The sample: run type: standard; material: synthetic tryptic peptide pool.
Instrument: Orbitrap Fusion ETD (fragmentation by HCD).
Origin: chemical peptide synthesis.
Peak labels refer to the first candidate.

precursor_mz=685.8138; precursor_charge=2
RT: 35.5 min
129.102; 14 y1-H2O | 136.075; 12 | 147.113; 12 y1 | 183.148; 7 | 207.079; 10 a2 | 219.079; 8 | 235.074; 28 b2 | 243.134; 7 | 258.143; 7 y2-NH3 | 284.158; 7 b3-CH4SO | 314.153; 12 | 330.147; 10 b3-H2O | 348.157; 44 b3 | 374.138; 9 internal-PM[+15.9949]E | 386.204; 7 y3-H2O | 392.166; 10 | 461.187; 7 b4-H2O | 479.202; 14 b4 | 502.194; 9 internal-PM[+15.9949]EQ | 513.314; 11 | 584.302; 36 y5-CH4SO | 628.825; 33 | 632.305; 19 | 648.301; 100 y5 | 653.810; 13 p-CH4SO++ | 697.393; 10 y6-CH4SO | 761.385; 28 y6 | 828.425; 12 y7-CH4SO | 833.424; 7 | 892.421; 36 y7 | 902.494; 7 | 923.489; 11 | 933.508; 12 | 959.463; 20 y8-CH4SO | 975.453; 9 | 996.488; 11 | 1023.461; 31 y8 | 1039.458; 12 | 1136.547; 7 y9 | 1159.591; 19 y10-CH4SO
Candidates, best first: {"M[+15.9949]SIMMLPM[+15.9949]EQK": "98%"}
Modifications: oxidation on M1 and oxidation on M8; Elemental formula: C56H99N13O18S4; Precursor mass error: +1.2 ppm; Bonds covered: 6 of 10